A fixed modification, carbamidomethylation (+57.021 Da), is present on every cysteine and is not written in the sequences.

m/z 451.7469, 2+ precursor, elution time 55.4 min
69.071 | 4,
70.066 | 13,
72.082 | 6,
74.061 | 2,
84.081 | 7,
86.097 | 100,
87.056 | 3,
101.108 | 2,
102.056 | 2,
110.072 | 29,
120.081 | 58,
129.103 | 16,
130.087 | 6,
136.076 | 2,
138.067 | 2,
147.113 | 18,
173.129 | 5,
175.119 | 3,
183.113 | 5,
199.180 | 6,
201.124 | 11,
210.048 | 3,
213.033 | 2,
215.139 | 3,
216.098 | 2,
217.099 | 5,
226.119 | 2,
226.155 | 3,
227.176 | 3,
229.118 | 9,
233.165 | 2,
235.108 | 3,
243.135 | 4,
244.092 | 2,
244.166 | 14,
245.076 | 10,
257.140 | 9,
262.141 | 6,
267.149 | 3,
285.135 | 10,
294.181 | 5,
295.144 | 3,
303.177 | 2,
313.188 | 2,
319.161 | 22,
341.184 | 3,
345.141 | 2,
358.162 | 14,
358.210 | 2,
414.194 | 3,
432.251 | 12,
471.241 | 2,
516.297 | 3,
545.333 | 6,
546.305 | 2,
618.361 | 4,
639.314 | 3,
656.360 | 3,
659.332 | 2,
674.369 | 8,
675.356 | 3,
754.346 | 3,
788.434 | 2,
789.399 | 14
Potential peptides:
1) IDELIGDK - secure
Modifications: none
Formula: C39H67N9O15
Monoisotopic mass: 901.4757 Da
Bond coverage: 7 of 7
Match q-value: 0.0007
From protein: Sulfhydryl oxidase (CELE_F47B7.2, H2KZY5)
Order taken from the database: none
Labelled peaks:
69.071 | 4 ?,
70.066 | 13 ?,
72.082 | 6 ?,
74.061 | 2 ?,
84.081 | 7 imm. K-NH3,
86.097 | 100 imm. L/I,
87.056 | 3 ?,
101.108 | 2 imm. K,
102.056 | 2 imm. E,
110.072 | 29 ?,
120.081 | 58 ?,
129.103 | 16 y1-H2O+,
130.087 | 6 y1-NH3+,
136.076 | 2 ?,
138.067 | 2 ?,
147.113 | 18 y1+,
173.129 | 5 ?,
175.119 | 3 ?,
183.113 | 5 ?,
199.180 | 6 int(LI-CO),
201.124 | 11 a2+,
210.048 | 3 ?,
213.033 | 2 ?,
215.139 | 3 int(EL-CO),
216.098 | 2 ?,
217.099 | 5 ?,
226.119 | 2 ?,
226.155 | 3 ?,
227.176 | 3 int(LI),
229.118 | 9 b2+,
233.165 | 2 ?,
235.108 | 3 ?,
243.135 | 4 int(EL),
244.092 | 2 ?,
244.166 | 14 ?,
245.076 | 10 int(DE),
257.140 | 9 ?,
262.141 | 6 y2+,
267.149 | 3 ?,
285.135 | 10 ?,
294.181 | 5 ?,
295.144 | 3 ?,
303.177 | 2 ?,
313.188 | 2 ?,
319.161 | 22 y3+,
341.184 | 3 ?,
345.141 | 2 ?,
358.162 | 14 b3+,
358.210 | 2 ?,
414.194 | 3 ?,
432.251 | 12 y4+,
471.241 | 2 b4+,
516.297 | 3 ?,
545.333 | 6 y5+,
546.305 | 2 ?,
618.361 | 4 ?,
639.314 | 3 ?,
656.360 | 3 y6-H2O+,
659.332 | 2 ?,
674.369 | 8 y6+,
675.356 | 3 ?,
754.346 | 3 ?,
788.434 | 2 ?,
789.399 | 14 y7+

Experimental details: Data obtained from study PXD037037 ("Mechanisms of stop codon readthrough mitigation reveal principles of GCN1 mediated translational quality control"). The study covers Caenorhabditis elegans and Homo sapiens. Digestion enzyme: trypsin. Acquisition: HCD on Q Exactive HF.